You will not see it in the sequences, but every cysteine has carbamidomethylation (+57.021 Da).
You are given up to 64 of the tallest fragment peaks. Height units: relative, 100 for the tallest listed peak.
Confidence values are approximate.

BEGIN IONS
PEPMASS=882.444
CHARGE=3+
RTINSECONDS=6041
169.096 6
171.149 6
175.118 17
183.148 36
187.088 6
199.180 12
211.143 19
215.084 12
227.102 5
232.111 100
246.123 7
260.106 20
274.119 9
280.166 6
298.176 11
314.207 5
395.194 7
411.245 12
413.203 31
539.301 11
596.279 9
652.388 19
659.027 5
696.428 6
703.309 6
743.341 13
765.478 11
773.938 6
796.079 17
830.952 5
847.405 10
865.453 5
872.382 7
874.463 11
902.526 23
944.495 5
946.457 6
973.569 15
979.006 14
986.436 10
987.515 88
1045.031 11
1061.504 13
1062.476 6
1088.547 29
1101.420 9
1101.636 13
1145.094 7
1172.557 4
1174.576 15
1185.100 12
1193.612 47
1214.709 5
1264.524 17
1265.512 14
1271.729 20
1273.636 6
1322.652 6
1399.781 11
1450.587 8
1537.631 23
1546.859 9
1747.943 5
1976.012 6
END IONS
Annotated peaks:
y1 +R: 175.118
y3 +HV: 411.245
y4 +Q: 539.301
y5 +L: 652.388
y6 +L: 765.478
y7 +H: 902.526
y8 +A: 973.569
y9 +Q: 1101.636
y10 +L: 1214.709
y11 +G: 1271.729
y12 +Q: 1399.781
y13 +F: 1546.859
y13++: 773.938
y14++ +N: 830.952
y15 +S: 1747.943
y15++: 874.463
y17++ +PE: 987.515
y18++ +D: 1045.031
y19++ +S: 1088.547
y20++ +L: 1145.094
y21++ +P: 1193.612
y21+++: 796.079
b2 +CV: 260.106
y15-H2O++: 865.453
y17-NH3++: 979.006
y21-NH3++: 1185.100
a2: 232.111
int(PL-CO): 183.148
int(PL): 211.143
int(PE): 227.102
int(PLS-H2O): 280.166
int(PLS): 298.176
int(PLSD): 413.203
Assignment: CVPLSDPESNFQGLQAHLLQHVR - 0.99
Mods: only the fixed ones; Elemental formula: C115H181N35O35S; Cleavages seen: 19 of 22; Source protein: GDH/6PGL endoplasmic bifunctional protein (H6PD, O95479); Organism: Homo sapiens; Order taken from the database: C1-V2, P7-E8, H21-V22

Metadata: Source organism: Homo sapiens. Experimental condition: material: retinal pigment epithelium, organelle-enriched fraction; clinical group: no AMD (Minnesota Grading System stage 1). Digest: trypsin. The instrument in this experiment was Orbitrap Fusion Lumos.